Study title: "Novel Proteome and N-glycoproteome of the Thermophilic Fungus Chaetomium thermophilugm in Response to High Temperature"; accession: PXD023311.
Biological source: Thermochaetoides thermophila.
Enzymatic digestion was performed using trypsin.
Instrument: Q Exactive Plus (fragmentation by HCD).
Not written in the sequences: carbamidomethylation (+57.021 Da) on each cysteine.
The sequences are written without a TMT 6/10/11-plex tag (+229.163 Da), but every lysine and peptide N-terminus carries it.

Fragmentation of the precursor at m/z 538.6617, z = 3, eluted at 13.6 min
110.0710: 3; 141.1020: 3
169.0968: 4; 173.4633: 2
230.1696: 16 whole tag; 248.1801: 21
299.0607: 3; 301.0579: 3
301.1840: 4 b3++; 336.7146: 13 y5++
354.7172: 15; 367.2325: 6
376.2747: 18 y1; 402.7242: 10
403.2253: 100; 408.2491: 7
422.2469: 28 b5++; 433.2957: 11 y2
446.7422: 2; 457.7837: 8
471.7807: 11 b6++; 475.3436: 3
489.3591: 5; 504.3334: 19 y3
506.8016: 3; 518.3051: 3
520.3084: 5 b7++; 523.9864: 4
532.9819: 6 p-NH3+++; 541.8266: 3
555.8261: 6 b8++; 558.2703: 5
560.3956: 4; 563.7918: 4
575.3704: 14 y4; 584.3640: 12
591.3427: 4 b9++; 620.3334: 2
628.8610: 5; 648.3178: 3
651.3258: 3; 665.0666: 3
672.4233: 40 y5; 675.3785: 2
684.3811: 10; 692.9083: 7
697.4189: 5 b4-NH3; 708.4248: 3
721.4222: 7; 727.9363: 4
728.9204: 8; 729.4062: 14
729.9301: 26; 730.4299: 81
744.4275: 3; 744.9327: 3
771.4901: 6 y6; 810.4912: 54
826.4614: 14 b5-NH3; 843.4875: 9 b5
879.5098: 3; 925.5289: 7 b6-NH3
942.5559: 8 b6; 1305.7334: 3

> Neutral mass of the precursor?
The value is 1612.963 Da, the product of (m/z − 1.00728) and 3.

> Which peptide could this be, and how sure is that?
TNRLEVPAAGK
Est. probability: 99%

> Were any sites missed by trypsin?
It contains 1, located after R3.

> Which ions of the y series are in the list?
y1, y2, y3, y4, y5 and y6.

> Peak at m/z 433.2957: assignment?
m/z 433.2957 is labelled y2, which refers to the last 2 residues (GK), charge 1+.

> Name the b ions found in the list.
b3, b5, b6, b7, b8 and b9.